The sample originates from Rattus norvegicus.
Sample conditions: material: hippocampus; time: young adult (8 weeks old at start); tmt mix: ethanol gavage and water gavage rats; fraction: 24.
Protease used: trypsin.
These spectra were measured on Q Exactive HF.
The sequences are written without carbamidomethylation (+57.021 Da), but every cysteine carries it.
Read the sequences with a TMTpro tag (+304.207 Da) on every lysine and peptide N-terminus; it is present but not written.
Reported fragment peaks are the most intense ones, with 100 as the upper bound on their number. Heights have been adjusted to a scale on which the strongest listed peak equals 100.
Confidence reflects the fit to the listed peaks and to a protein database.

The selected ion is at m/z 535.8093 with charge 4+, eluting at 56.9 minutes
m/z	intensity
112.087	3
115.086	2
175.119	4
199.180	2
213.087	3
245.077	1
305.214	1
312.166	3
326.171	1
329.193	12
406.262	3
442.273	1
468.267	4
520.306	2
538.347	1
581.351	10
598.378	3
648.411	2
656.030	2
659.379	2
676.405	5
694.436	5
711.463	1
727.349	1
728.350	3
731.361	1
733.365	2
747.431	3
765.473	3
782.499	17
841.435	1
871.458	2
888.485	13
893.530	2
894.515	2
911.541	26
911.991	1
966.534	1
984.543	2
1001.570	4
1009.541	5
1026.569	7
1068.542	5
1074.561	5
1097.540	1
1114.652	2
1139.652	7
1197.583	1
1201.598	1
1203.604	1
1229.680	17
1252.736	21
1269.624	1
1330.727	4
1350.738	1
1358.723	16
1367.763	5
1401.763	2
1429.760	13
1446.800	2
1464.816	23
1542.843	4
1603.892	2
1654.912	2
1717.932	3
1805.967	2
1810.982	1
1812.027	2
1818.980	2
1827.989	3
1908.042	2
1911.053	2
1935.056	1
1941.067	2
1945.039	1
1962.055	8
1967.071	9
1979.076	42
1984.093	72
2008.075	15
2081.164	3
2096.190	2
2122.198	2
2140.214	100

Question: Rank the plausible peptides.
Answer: TNRPDLIDEALLRPGR
Reliability: 99%

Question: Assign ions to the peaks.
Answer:
ion	m/z
imm(R-NH3)	112.09
y1	175.12
int. PD	213.09
int. DE	245.08
intact tag	305.21
y3-NH3	312.17
int. PDL	326.17
y3	329.19
b1	406.26
y4-NH3	468.27
b2	520.31
y5-NH3	581.35
y5	598.38
a3	648.41
b3-NH3	659.38
b3	676.41
y6-NH3	694.44
y6	711.46
y7-NH3	765.47
y7	782.50
b5-NH3	871.46
b5	888.49
y8-H2O	893.53
y8-NH3	894.52
y8	911.54
b6-NH3	984.54
b6	1001.57
y9-NH3	1009.54
y9	1026.57
b7	1114.65
y10	1139.65
b8	1229.68
y11	1252.74
a9	1330.73
y12-NH3	1350.74
b9	1358.72
y12	1367.76
a10	1401.76
b10	1429.76
y13-H2O	1446.80
y13	1464.82
b11	1542.84
y14-NH3	1603.89
y15-NH3	1717.93
b13	1812.03
precursor	2140.21

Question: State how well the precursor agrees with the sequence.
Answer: Calculated m/z: 535.8094; error: -0.2 ppm.